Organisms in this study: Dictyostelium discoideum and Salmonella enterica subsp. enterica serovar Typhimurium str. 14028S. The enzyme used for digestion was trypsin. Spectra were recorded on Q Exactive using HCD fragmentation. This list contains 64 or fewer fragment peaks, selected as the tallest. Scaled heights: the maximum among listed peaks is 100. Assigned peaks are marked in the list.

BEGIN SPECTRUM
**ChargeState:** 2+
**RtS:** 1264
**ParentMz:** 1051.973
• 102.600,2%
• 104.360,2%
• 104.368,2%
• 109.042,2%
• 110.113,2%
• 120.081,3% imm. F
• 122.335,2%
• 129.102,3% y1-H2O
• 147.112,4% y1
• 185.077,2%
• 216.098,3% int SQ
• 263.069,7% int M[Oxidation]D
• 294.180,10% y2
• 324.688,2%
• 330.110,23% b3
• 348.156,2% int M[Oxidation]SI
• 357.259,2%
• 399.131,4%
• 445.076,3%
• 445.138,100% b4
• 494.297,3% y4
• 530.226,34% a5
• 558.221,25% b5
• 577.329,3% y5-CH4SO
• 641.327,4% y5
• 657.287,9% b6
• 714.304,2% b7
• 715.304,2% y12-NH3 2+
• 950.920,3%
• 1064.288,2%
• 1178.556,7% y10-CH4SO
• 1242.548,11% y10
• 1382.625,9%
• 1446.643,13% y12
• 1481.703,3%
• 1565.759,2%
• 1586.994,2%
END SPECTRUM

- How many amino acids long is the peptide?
  Residues: 18.

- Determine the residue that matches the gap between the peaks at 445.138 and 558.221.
  Subtraction gives 113.083, which matches the residue mass of leucine or isoleucine (L/I) (113.084).

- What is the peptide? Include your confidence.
  [Gln->pyro-Glu]-QAM[Oxidation]DIVGFSQEEQM[Oxidation]SIFK (near certain)

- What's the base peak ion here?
  The ion observed at m/z 445.138 is b4. It represents the first 4 residues (QAMD), charge 1+.

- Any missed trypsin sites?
  It has none.

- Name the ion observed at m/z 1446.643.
  For m/z 1446.643, the assignment is y12: the last 12 residues (GFSQEEQMSIFK), charge 1+.